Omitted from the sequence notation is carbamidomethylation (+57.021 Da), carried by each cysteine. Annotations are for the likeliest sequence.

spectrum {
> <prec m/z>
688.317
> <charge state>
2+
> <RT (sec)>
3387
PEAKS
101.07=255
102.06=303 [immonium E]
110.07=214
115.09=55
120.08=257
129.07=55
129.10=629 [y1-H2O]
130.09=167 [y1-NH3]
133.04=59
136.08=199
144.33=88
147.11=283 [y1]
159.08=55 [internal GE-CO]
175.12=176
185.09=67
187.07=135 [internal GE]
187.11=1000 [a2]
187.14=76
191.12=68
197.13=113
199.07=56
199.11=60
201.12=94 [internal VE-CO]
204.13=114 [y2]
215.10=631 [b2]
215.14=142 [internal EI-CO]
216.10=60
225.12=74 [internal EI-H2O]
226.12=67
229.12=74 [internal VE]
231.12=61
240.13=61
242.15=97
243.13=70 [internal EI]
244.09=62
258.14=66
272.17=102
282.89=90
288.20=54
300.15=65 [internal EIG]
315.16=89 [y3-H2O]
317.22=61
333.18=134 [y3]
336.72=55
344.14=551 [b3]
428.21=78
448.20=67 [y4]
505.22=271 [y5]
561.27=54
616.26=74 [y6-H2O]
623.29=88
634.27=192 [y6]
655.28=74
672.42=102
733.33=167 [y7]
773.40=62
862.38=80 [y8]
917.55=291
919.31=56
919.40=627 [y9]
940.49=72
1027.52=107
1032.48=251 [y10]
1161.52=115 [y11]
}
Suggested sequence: DVEIGEVEGDEGK (confident)
PTMs: none; Elemental formula: C56H90N14O26; Calculated mass: 1374.6151 Da; Bond coverage: 11 of 12; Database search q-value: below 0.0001; Source protein: Protein LLP homolog (llph, A0A671VXZ6); Observed mass: 1374.619 Da; Residues the ladder does not order: D1-V2

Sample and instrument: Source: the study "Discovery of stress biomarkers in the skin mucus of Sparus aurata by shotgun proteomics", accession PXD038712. This sample is of Sparus aurata origin. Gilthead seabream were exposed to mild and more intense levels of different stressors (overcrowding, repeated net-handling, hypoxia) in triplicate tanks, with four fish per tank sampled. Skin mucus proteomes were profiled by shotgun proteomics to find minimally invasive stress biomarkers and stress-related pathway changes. Recorded for this sample: material: skin mucus; treatment: hypoxia. Proteins were cut into peptides with trypsin. The data come from Q Exactive.